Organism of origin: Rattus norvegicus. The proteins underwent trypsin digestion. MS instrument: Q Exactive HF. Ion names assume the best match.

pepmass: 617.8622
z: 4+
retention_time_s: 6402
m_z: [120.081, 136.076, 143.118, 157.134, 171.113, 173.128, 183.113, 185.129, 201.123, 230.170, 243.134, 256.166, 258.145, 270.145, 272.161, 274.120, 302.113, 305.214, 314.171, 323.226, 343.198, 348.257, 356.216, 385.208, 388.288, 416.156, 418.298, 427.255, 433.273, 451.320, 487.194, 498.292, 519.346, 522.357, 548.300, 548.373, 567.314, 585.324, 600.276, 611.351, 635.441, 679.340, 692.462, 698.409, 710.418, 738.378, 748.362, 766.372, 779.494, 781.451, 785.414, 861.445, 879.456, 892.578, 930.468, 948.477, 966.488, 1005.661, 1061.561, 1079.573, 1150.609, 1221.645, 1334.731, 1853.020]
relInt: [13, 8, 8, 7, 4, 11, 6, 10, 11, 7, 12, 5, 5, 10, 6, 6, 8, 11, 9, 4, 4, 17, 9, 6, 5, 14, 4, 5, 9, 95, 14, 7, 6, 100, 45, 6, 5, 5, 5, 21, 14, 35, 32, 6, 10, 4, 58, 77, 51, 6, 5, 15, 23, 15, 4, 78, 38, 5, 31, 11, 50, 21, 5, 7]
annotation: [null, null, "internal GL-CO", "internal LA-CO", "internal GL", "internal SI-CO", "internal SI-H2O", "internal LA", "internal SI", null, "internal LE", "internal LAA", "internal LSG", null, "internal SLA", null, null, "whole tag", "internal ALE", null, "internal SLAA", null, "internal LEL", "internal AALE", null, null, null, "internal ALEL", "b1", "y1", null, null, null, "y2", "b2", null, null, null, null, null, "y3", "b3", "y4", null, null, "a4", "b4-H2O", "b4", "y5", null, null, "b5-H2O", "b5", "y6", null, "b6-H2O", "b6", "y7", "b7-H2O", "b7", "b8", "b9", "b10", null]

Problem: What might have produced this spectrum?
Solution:
1. [+304.2071]-QDMSISLAALELLSGLAK[+304.2071] | confident, 99%

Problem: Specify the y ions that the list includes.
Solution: y1, y2, y3, y4, y5, y6 and y7.

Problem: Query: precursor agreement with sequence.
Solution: -0.8 ppm, based on a calculated m/z of 617.8627.